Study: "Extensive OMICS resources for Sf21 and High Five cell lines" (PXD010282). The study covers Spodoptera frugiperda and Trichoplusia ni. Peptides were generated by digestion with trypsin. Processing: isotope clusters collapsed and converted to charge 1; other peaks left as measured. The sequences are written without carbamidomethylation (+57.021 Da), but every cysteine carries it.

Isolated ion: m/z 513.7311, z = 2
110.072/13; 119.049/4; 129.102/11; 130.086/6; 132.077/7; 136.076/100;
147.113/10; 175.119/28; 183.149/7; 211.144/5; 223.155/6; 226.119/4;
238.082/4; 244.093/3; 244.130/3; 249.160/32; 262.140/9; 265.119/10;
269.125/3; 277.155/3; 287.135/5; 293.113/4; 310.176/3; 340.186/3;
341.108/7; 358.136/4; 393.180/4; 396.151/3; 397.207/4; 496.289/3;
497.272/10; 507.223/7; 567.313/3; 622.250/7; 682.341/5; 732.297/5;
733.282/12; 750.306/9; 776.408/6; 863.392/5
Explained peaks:
y1-H2O 129.10
y1-NH3 130.09
Imm-Y 136.08
y1 147.11
int. QD 244.09
y2-H2O 244.13
a2 249.16
y2 262.14
b2 277.16
int. QDN 358.14
y3 393.18
y4 507.22
y5 622.25
y6-H2O 732.30
y6-NH3 733.28
y6 750.31
y7 863.39
Best match: YLQDNMDK
Estimated confidence: very high, 99%
Also possible: n/a
PTMs: none
Elemental formula: C43H67N11O16S
Theoretical neutral mass: 1025.4488 Da
Cleavages seen: 7 of 7
Precursor neutral mass: 1025.448 Da
Residues the ladder does not order: none